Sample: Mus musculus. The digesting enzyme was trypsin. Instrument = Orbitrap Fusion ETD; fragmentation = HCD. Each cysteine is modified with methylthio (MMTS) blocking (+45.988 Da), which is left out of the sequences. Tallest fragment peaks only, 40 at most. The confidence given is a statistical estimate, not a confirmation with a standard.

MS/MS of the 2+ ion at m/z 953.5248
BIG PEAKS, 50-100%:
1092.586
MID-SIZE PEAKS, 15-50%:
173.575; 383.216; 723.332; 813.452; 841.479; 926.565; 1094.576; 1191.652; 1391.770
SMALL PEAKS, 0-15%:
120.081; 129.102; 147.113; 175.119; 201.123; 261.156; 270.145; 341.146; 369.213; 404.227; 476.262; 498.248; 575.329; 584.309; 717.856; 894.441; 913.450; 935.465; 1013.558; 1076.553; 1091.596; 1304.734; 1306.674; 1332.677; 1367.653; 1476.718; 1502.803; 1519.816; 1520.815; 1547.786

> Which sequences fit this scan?
ISSVQSIVPALEIAN(deam)AHR (confidence 98%)

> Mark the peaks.
y1	175.12
b2	201.12
b3-H2O	270.15
b4-H2O	369.21
y3	383.22
y4	498.25
b6-H2O	584.31
y10	1092.59
y11	1191.65
y12	1304.73
y13	1391.77
y14-NH3	1502.80
y14	1519.82
y14 isotope	1520.82

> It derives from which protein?
60 kDa heat shock protein, mitochondrial (Hspd1, P63038), residues 251 to 268.

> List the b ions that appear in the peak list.
b2.

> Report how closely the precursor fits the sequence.
The computed m/z is 953.5233; the error is therefore +1.6 ppm.